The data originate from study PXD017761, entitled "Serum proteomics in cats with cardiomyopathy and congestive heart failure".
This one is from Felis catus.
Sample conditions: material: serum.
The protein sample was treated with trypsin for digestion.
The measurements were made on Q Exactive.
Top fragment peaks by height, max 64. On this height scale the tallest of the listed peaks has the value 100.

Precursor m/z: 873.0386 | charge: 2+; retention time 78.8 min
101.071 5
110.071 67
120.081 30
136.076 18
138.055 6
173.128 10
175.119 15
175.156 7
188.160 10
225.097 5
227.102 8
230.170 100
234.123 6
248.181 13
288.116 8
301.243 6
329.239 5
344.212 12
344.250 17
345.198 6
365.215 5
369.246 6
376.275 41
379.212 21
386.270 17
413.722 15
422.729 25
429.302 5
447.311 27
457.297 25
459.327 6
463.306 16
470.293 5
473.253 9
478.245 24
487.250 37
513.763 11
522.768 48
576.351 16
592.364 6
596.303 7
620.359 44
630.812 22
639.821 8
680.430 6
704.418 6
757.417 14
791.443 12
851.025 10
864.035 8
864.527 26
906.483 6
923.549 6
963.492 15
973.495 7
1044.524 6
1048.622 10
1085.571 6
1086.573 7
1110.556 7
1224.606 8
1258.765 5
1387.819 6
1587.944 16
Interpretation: (+229.16)-RTPLPEVFLSK(+229.16), probability 0.99
Modifications: a TMT 6/10/11-plex tag on the N-terminus and a TMT 6/10/11-plex tag on K11
Elemental formula: C76[13C]8H139N17[15N]2O20
Calculated mass: 1744.0653 Da
Precursor error: -1.5 ppm
Explained intensity: 28%
Ions assigned:
376.275: y1
463.306: y2
1048.622: y7
1258.765: y9
386.270: b1
923.549: b6
470.293: b2-NH3
680.430: b4-NH3
459.327: a2
864.035: prec-H2O++
864.527: prec-NH3++
120.081: imm F
230.170: whole tag
Likely also present: (+229.16)-NLYHSEAFSINFGDSQEAK(+229.16) (3+), giving y2 447.311, b2 457.297, y3 576.351, b3 620.359, b4 757.417, y5 791.443, y7 963.492, b6 973.495, b7 1044.524, y8 1110.556, y9 1224.606